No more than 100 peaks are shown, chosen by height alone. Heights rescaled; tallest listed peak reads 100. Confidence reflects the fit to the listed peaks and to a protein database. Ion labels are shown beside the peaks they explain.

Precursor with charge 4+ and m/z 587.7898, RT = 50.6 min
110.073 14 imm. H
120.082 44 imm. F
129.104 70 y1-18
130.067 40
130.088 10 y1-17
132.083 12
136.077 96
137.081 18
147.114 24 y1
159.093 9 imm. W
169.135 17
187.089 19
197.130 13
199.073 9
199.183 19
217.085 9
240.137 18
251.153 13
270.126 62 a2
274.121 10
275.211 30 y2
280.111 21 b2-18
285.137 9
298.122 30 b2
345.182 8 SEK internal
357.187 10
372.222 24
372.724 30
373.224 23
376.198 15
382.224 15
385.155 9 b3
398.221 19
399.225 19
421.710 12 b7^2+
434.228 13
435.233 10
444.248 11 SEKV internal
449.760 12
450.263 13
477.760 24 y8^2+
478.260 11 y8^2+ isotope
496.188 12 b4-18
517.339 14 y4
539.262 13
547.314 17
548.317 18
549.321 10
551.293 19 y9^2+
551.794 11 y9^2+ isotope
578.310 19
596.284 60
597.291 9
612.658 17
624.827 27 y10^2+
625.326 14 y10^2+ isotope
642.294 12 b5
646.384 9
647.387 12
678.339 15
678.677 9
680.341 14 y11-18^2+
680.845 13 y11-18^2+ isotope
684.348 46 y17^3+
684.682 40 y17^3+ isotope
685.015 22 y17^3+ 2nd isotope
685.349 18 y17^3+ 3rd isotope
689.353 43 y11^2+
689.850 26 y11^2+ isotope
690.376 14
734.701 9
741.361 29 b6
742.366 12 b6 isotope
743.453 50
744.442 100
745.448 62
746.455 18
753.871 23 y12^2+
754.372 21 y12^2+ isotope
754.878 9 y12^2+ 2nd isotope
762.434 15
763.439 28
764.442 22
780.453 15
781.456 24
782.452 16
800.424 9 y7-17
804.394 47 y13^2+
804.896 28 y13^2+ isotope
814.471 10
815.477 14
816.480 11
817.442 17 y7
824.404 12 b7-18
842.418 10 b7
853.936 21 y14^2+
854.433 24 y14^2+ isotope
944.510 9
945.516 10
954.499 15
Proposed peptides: {"[Gln->pyro-Glu]-QWSEKVTEEFFHQGDIEKK": "confident, 99%"}
Calculated monoisotopic mass: 2347.1121 Da | Precursor mass error: +7.7 ppm | Bonds covered: 13 of 18 | Protein match: High affinity 3',5'-cyclic-AMP phosphodiesterase 7A (PDE7A, Q13946) | Species: Homo sapiens

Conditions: The sample under study is from Homo sapiens. The proteins had been digested by trypsin. Method used for fragmentation: HCD.